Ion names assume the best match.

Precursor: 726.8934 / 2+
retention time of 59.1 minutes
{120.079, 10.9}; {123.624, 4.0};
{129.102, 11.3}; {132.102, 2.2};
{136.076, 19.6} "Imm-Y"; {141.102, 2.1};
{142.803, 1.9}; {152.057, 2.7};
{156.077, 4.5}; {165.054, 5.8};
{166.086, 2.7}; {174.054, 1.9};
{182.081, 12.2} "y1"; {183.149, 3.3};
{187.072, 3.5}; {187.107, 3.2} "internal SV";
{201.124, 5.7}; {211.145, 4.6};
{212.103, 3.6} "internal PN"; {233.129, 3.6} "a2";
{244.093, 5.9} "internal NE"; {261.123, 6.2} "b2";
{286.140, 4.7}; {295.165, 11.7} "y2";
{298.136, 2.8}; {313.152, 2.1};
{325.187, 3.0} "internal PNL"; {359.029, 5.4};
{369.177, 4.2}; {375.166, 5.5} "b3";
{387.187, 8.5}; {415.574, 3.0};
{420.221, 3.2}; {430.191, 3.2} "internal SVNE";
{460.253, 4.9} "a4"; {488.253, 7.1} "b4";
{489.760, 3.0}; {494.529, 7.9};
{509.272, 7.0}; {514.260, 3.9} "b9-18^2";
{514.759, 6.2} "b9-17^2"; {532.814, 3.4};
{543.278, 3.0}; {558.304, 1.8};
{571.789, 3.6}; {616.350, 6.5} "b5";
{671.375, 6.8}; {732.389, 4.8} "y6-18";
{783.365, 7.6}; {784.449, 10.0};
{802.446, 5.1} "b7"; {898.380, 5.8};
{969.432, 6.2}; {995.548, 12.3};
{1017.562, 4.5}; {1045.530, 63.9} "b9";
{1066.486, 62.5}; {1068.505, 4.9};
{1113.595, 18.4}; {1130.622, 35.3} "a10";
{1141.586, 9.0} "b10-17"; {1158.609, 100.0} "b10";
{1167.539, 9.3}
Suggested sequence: YPNLKSVNELIY
Conf.: 99%
Modified residues: none | Chemical formula: C68H105N15O20 | Calculated monoisotopic mass: 1451.7660 Da | Precursor mass error: +4.3 ppm | Bonds covered: 8 of 11 | Neutral mass: 1451.772 Da | Order not shown by the fragments: Y1-P2, S6-V7, N8-E9

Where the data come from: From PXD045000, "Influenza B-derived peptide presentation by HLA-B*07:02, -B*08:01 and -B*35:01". organism=Homo sapiens. Experimental condition: strain: C1R.B*35:01; material: B-lymphoblastoid cells; genotype: transfected with HLA-B*35:01; treatment: uninfected; extract: HLA class I peptides immunopurified with W6/32 antibody; fraction: pool 8. Enzyme field: none; sample not digested. Analysis was carried out on Q Exactive.